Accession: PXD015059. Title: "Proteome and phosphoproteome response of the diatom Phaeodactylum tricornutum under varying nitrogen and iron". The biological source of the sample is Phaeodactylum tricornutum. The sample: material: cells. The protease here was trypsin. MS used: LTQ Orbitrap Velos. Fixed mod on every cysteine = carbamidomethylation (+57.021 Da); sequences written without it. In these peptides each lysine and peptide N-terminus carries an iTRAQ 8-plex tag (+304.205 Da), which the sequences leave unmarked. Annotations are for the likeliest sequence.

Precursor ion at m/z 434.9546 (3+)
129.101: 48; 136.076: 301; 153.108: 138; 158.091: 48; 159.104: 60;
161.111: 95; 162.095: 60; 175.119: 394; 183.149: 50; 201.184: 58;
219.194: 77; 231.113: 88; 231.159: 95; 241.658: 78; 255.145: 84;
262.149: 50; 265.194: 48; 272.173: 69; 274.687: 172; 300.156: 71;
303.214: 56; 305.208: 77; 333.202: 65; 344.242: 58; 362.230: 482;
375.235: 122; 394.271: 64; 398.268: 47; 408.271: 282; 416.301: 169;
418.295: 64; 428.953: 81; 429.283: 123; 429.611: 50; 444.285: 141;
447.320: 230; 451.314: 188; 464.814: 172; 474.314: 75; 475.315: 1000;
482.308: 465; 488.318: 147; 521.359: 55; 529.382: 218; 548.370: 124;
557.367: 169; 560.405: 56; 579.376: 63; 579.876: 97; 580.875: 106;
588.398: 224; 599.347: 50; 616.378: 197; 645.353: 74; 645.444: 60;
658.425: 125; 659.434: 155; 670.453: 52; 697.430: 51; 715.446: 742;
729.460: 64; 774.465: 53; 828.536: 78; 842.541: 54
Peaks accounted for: {"y1": 175.119, "y2": 262.149, "y3": 375.235, "y4": 488.318, "y5": 616.378, "y6": 729.460, "y7": 842.541, "b1^2": 231.159, "b3^2": 344.242, "b4^2": 408.271, "b5^2": 464.814, "b6^2": 521.359, "y1-17": 158.091, "y5-17": 599.347, "b2-17": 557.367, "b3-17": 670.453, "p-18^3": 428.953, "p-17^3": 429.283}
Peptide matches:
* RLIQILSR [0.99]
Modifications: only the fixed ones
Molecular formula: C51[13C]7H107N18[15N]O14
Precursor error: -2.3 ppm
Cleavages seen: 7 of 7
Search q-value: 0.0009